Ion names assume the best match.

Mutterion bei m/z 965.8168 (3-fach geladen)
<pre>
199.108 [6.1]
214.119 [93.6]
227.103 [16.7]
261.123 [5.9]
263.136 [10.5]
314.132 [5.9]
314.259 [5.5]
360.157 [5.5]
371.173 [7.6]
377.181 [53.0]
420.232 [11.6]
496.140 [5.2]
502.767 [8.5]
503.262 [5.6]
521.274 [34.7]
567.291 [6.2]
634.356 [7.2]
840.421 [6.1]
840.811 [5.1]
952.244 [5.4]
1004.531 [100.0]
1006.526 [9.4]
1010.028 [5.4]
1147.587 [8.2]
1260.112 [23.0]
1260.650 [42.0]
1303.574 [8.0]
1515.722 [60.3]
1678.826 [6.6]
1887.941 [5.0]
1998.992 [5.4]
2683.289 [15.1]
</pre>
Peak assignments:
199.11  internal PE-CO
214.12  b2
227.10  internal PE
261.12  internal YP
263.14  internal VY
314.13  internal PES
360.16  b3-NH3
371.17  internal PC(+57.02)L
377.18  b3
420.23  y3
502.77  y8²⁺
503.26  y4-H2O
521.27  y4
634.36  y5
840.42  y22³⁺
1004.53  y8
1260.11  y22²⁺
Best candidate: NVYPESTSNSPARFEIVPC(+57.02)LLTC(+57.02)LK
Reliability: 0.90
Other candidates: none in contention
Chemical formula: C127H203N33O40S2 | Calculated monoisotopic mass: 2894.4307 Da | Error: -0.7 ppm | Neutral mass: 2894.429 Da | Order not fixed by the main ion series: N1-V2, P4-V17, P18-L20, C23-K25

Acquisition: Species: Verticillium dahliae JR2. Sample details: strain: JR2; material: mycelium; medium: simulated xylem medium; time: 2 days; extract: GFP pull-down eluate. Enzyme used for proteolysis: trypsin. The instrument was Q Exactive HF. Fragment peaks have been charge-reduced to 1+ wherever their charge could be determined.